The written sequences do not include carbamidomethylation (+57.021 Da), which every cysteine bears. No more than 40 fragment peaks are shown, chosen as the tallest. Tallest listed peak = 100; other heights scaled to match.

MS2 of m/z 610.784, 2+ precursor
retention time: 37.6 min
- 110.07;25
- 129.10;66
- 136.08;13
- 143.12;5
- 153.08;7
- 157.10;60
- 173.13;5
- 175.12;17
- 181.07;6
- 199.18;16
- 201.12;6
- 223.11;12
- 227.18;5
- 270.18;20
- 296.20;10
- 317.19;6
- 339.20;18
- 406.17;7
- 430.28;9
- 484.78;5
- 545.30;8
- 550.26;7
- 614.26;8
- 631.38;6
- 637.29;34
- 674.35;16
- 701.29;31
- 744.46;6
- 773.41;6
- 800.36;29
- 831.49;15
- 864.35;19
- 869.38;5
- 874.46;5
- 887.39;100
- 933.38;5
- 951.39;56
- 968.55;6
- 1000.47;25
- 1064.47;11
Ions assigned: y(1) +R at 175.12, y(4) +YM(ox)E at 614.26, y(5) +S at 701.29, y(6) +Y at 864.35, y(7) +S at 951.39, y(8) +I at 1064.47, b(1) +(carb)-L at 157.10, b(2) +I at 270.18, y(4)-CH4SO at 550.26, y(5)-CH4SO at 637.29, y(6)-CH4SO at 800.36, y(7)-CH4SO at 887.39, y(7)-H2O at 933.38, y(8)-CH4SO at 1000.47, b(3)-H2O at 339.20, a(1) at 129.10, int IS-CO at 173.13, int IS at 201.12, immonium Y at 136.08
Best hit: (carb)-LISYSYM(ox)ER, 85%
Formula: C53H81N13O18S; Calculated monoisotopic mass: 1219.5543 Da; Explained intensity: 74%; Bond coverage: 6 of 8; Protein: Epoxide hydrolase 1 (Ephx1, Q9D379); Residues: 420-428; Organism: Mus musculus; Measured neutral mass: 1219.553 Da; Order taken from the database: Y6-E8

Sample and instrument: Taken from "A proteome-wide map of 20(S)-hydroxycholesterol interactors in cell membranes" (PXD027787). The sample is from Mus musculus. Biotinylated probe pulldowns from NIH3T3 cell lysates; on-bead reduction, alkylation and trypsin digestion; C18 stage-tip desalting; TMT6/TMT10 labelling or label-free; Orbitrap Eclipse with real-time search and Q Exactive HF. Recorded for this sample: strain: NIH3T3; material: cell lysate; extract: biotinylated 20(S)-hydroxycholesterol probe pulldown. The digestion used trypsin. Fragmentation = HCD.